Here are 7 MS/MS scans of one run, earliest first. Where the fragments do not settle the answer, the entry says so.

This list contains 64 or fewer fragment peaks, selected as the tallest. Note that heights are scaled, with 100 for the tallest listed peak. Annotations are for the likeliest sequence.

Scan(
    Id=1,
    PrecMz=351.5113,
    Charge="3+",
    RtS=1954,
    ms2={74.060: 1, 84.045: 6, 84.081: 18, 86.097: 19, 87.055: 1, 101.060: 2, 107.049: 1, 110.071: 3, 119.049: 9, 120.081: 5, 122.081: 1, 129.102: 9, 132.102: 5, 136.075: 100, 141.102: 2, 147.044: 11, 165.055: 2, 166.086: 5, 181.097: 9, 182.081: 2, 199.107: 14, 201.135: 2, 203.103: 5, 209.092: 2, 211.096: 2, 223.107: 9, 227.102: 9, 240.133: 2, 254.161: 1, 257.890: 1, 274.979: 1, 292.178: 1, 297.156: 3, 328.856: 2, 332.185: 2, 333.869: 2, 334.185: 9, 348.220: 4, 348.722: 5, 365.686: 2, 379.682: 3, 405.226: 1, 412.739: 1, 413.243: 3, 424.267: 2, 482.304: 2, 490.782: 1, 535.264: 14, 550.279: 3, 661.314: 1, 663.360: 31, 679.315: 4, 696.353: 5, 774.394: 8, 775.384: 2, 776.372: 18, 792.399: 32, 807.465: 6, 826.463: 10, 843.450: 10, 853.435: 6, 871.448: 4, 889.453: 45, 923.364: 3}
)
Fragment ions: 84.045 [E-H2O immonium], 84.081 [K-NH3 immonium], 86.097 [L/I immonium], 132.102 [y(1)], 136.075 [Y immonium], 199.107 [int(PE-CO)], 209.092 [int(PE-H2O)], 227.102 [int(PE)], 297.156 [y(8) 3+], 332.185 [y(6) 2+], 535.264 [y(5)], 663.360 [y(6)], 774.394 [y(7)-H2O], 792.399 [y(7)], 871.448 [y(8)-H2O], 889.453 [y(8)]
ID: YPEKSRGCL
Posterior probability: 0.95
Not ruled out: none close
Formula: C45H73N13O14S
Calculated monoisotopic mass: 1051.5121 Da
Species: Homo sapiens

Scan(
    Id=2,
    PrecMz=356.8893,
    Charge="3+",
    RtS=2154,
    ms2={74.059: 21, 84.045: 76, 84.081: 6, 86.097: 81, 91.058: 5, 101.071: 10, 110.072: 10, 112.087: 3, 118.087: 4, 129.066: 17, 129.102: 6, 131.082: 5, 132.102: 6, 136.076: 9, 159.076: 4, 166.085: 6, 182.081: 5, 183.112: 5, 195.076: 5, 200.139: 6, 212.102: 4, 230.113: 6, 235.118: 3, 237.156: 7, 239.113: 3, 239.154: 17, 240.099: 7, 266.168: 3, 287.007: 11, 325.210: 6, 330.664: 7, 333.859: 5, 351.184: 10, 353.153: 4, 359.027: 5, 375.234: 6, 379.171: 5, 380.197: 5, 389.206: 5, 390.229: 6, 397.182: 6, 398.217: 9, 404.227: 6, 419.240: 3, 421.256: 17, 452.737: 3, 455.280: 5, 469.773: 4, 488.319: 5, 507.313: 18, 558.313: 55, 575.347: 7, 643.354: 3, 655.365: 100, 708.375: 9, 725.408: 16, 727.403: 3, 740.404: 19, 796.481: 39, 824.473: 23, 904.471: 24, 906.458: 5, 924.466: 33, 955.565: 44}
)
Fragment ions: -
ID: none found

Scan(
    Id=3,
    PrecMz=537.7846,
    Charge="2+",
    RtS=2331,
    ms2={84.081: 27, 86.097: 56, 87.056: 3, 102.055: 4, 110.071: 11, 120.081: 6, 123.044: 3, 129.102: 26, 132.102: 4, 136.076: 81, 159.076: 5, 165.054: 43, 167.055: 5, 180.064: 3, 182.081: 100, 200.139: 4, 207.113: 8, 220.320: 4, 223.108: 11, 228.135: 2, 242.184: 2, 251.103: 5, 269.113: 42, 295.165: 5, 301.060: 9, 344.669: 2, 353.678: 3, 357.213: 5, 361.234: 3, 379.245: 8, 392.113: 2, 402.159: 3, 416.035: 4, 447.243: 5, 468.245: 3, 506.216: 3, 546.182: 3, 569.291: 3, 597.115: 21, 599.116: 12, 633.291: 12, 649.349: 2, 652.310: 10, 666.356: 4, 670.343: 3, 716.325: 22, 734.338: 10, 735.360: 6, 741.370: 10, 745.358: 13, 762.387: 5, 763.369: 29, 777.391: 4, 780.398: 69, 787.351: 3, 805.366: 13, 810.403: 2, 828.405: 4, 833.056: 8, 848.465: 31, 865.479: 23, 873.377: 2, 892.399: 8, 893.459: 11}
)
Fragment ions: 84.081 [K-NH3 immonium], 86.097 [L/I immonium], 87.056 [N immonium], 102.055 [E immonium], 110.071 [H immonium], 136.076 [Y immonium], 159.076 [int(TG)], 182.081 [y(1)], 200.139 [int(NL-CO)], 228.135 [int(NL)], 242.184 [b(2)], 295.165 [y(2)], 361.234 [b(3)-H2O], 379.245 [b(3)], 402.159 [int(TGEN)], 447.243 [b(8) 2+], 666.356 [b(6)], 762.387 [b(7)-H2O], 763.369 [b(7)-NH3], 780.398 [b(7)]
ID: KIHTGENLY
Posterior probability: 0.90
Not ruled out: none close
Formula: C48H75N13O15
Calculated monoisotopic mass: 1073.5506 Da
Species: Homo sapiens

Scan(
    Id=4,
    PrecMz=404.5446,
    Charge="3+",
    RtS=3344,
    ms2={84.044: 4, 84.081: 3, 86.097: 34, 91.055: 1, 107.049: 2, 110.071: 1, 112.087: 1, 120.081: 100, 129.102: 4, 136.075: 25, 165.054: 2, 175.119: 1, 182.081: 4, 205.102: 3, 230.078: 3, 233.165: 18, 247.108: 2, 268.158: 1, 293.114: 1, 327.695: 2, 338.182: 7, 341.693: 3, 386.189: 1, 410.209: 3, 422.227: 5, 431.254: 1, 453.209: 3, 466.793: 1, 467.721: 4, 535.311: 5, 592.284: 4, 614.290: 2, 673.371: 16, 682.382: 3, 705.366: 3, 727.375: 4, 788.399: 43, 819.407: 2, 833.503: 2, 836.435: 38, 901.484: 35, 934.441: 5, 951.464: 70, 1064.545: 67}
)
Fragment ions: 86.097 [L/I immonium], 112.087 [R-NH3 immonium], 120.081 [F immonium], 136.075 [Y immonium], 182.081 [y(1)], 230.078 [int(DN)], 233.165 [a(2)], 338.182 [y(2)], 410.209 [y(6)-NH3 2+], 453.209 [y(3)], 467.721 [y(7)-NH3 2+], 592.284 [y(4)-NH3], 705.366 [y(5)-NH3], 819.407 [y(6)-NH3], 836.435 [y(6)], 934.441 [y(7)-NH3], 951.464 [y(7)], 1064.545 [y(8)]
ID: FIDNLRDRY
Posterior probability: 0.98
Not ruled out: none close
Formula: C54H82N16O16
Calculated monoisotopic mass: 1210.6095 Da
Species: Homo sapiens

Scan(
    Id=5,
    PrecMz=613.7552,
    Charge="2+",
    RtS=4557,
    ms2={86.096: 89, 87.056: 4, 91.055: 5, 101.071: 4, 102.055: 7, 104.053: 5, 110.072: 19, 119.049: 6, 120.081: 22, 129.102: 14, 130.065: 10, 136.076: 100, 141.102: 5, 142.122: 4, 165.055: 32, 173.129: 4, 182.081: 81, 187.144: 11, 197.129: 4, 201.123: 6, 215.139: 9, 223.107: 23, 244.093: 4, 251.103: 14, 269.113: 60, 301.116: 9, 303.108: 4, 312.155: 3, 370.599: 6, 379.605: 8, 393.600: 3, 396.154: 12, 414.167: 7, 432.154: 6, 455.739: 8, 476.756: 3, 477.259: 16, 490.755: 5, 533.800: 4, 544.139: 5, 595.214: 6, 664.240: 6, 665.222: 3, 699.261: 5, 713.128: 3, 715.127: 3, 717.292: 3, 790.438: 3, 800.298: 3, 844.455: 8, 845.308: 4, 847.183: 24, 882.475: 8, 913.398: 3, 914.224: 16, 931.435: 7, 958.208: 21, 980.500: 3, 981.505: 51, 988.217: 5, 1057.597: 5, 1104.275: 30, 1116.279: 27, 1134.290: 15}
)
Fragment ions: 86.096 [L/I immonium], 87.056 [N immonium], 102.055 [E immonium], 104.053 [M immonium], 136.076 [Y immonium], 173.129 [int(IS-CO)], 182.081 [y(1)], 201.123 [int(IS)], 223.107 [a(2)], 244.093 [int(NE)], 251.103 [b(2)], 269.113 [y(2)], 301.116 [int(GNE)], 396.154 [b(3)-H2O], 414.167 [b(3)], 432.154 [int(MGNE)], 845.308 [b(7)]
ID: YSYMGNEISY
Posterior probability: 0.85
Not ruled out: none close
Formula: C55H75N11O19S
Calculated monoisotopic mass: 1225.4961 Da

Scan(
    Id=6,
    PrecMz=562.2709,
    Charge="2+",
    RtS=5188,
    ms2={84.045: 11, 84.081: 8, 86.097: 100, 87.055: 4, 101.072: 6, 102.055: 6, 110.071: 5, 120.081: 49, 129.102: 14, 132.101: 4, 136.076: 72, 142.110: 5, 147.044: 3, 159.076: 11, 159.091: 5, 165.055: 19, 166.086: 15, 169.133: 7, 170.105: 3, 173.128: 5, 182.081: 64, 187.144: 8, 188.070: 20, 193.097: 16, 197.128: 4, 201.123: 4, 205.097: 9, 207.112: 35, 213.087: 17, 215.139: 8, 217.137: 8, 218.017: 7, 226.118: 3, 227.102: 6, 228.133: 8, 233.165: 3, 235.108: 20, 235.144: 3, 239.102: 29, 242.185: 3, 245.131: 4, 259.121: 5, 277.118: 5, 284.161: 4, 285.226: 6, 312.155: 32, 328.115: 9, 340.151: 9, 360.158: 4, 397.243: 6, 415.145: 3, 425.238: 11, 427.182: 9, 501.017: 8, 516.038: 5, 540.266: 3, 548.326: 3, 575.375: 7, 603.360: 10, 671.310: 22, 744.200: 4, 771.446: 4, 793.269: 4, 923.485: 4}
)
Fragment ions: 86.097 [L/I immonium], 136.076 [Y immonium], 182.081 [y(1)], 217.137 [a(2)], 239.102 [y(2)], 245.131 [b(2)], 312.155 [int(PDV)], 328.115 [int(DPD)], 340.151 [y(3)], 360.158 [b(3)], 425.238 [int(PDVI)], 427.182 [int(DPDV)], 671.310 [b(6)]
ID: IMDPDVITGY
Posterior probability: 0.90
Not ruled out: none close
Formula: C50H78N10O17S
Calculated monoisotopic mass: 1122.5267 Da
Species: Homo sapiens

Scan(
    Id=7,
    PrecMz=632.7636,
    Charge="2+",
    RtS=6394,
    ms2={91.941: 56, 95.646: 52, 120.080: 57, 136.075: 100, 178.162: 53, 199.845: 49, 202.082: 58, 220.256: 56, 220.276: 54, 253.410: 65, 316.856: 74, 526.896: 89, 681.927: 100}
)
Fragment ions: -
ID: no peptide assigned

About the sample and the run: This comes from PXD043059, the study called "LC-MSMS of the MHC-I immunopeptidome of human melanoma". The sample under study is from Homo sapiens. Conditions of this sample: extract: MHC class I immunoprecipitated peptides. The experiment did not involve protease digestion of the sample. Recorded on orbitrap.